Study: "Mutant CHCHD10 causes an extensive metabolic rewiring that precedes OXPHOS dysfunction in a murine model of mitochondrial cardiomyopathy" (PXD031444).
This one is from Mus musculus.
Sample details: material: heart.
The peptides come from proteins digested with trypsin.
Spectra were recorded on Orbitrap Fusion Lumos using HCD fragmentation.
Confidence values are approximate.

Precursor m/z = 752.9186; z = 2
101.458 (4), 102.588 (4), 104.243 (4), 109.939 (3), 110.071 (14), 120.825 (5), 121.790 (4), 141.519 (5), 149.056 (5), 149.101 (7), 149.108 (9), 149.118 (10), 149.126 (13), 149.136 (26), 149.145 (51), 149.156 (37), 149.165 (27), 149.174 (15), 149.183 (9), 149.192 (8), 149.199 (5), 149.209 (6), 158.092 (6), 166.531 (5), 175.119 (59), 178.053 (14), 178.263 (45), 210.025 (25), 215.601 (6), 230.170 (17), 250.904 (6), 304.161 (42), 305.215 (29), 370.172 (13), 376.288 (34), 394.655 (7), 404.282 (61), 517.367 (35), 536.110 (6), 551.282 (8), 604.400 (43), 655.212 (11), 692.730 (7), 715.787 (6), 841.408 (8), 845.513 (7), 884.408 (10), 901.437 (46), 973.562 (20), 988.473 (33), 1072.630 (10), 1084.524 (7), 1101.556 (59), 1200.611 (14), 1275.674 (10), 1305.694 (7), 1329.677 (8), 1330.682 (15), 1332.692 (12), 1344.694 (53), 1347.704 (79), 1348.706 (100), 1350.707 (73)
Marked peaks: y1 +R = 175.119, y2 +E = 304.161, y8 = 901.437, y9 +S = 988.473, y10 +L = 1101.556, y10²⁺ = 551.282, b1 +[+304.2071]-V = 404.282, b2 +L = 517.367, b3 +S = 604.400, b6 +PSG = 845.513, b7 +Q = 973.562, b8 +V = 1072.630, y1-NH3 = 158.092, y8-NH3 = 884.408, y10-NH3 = 1084.524, a1 = 376.288, int PSGQ = 370.172, cleaved tag = 305.215
Rank 1: [+304.2071]-VLSPSGQVEER
Assignment confidence: very strong, 99%
Modifications: a TMTpro tag on the N-terminus
Formula: C58[13C]7H110N16[15N]2O22
Calculated monoisotopic mass: 1503.8218 Da
Mass error: +0.6 ppm
Matched intensity: 39%
Bonds covered: 8 of 10
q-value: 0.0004
Protein's organism: Mus musculus
Neutral mass: 1503.823 Da
Order not fixed by the main ion series: P4-G6